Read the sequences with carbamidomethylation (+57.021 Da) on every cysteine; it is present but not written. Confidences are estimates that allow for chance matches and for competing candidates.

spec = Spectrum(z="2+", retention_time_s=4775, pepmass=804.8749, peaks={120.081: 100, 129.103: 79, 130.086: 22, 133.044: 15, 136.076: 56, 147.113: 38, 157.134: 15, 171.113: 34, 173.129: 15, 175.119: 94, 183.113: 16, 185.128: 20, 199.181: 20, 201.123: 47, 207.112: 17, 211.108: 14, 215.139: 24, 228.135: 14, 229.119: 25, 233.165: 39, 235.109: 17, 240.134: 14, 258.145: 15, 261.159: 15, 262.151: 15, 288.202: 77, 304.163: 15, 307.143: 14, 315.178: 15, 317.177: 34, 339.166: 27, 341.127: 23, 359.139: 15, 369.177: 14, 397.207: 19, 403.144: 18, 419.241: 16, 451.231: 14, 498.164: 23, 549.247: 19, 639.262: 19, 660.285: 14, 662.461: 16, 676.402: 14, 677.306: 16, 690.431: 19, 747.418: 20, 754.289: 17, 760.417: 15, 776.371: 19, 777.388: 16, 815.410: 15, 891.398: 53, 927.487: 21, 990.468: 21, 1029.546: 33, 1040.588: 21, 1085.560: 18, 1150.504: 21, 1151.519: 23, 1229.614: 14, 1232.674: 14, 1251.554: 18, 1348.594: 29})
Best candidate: LFPTCVDVQCNQK
Certainty: confident
Theoretical neutral mass: 1607.7436 Da | Precursor error: -5.2 ppm | Residues the ladder does not order: L1-F2, C10-Q12
What each peak is: 120.081 (imm. F), 129.103 (y1-H2O), 130.086 (y1-NH3), 133.044 (imm. C(cam)), 147.113 (y1), 233.165 (a2), 258.145 (y2-NH3), 261.159 (b2), 341.127 (int(PTC-H2O)), 359.139 (int(PTC)), 549.247 (y4), 660.285 (y5-NH3), 677.306 (y5), 776.371 (y6), 891.398 (y7), 990.468 (y8), 1150.504 (y9), 1251.554 (y10), 1348.594 (y11)

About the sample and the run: The sample analysed here came from Schistosoma mansoni. Conditions of this sample: material: male posterior third (back end); time: adult, 45 days after mouse infection; sex: male. The proteins had been digested by trypsin.